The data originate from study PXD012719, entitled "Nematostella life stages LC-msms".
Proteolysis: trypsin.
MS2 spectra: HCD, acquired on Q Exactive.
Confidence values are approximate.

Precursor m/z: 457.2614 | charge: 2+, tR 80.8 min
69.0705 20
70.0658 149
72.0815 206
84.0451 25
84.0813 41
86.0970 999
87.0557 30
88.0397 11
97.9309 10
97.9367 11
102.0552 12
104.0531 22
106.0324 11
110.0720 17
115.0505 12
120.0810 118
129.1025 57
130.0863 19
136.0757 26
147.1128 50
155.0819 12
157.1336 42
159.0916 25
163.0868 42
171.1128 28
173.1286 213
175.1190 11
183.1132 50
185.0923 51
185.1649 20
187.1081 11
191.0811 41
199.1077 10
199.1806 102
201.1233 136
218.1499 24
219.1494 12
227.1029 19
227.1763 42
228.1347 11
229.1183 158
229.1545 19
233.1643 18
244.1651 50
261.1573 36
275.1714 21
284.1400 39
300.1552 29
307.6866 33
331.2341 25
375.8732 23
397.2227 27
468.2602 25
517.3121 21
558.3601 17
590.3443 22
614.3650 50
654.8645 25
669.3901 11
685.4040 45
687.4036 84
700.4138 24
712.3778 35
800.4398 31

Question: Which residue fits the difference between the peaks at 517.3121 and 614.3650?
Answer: For a gap of 97.0529, the match is proline (P), with residue mass 97.0528.

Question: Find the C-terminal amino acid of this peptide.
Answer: It is lysine (K).

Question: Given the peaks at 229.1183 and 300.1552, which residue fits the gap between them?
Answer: Between the peaks lies a gap of 71.0369, matching alanine (A), for which the residue mass is 71.0371.

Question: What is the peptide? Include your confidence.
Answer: LDAPWIAK
ID confidence: very strong, 99%

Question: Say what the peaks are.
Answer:
immonium P	70.07
immonium K-NH3	84.08
immonium L/I	86.10
immonium D	88.04
y1-H2O	129.10
y1-NH3	130.09
y1	147.11
immonium W	159.09
a2	201.12
y2	218.15
b2	229.12
int(PW)	284.14
b3	300.16
y5++	307.69
y3	331.23
int(PWI)	397.22
int(APWI)	468.26
y4	517.31
y5	614.37
y6	685.40

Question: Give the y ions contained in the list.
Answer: y1, y2, y3, y4, y5 and y6.

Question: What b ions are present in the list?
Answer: b2 and b3.

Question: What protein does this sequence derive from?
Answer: Nicotinate phosphoribosyltransferase (NEMVEDRAFT_v1g89511, A7RQ43), residues 336 to 343.

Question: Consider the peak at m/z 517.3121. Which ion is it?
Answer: Identity of m/z 517.3121: y4 - the last 4 residues (WIAK), charge 1+.